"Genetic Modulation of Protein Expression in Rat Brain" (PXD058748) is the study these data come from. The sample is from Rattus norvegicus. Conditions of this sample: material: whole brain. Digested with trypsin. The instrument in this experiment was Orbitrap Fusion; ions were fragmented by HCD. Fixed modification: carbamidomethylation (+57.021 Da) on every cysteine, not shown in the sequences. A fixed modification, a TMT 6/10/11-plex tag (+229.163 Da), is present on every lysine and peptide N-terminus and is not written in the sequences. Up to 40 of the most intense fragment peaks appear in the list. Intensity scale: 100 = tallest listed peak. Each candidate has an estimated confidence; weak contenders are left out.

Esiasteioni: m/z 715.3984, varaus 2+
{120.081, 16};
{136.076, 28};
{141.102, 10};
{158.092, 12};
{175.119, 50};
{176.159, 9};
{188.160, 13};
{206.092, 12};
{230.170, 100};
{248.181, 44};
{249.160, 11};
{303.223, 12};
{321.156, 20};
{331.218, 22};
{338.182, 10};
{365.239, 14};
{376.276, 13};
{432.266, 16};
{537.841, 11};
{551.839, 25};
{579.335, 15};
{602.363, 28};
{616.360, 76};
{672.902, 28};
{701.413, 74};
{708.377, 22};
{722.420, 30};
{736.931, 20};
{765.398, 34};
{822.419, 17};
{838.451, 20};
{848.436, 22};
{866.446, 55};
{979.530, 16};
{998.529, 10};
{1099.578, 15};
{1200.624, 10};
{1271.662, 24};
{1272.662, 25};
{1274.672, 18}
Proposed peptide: TTFEGTILYR
Certainty: firm, 99%
Modified residues: only the fixed ones | Elemental formula: C63[13C]4H105N14[15N]O19 | Calculated monoisotopic mass: 1428.7816 Da | Mass error: +0.5 ppm | Explained intensity: 52% | Cleavages seen: 9 of 9 | From protein: SH3 domain-containing kinase-binding protein 1 (Sh3kbp1, Q925Q9) | Organism: Rattus norvegicus
Peak identities:
175.119	y1
338.182	y2
722.420	y6
998.529	y8
1099.578	y9
331.218	b1
432.266	b2
579.335	b3
708.377	b4
765.398	b5
866.446	b6
979.530	b7
158.092	y1-NH3
321.156	y2-NH3
848.436	b6-H2O
303.223	a1
838.451	a6
120.081	imm(F)
136.076	imm(Y)
230.170	tag ion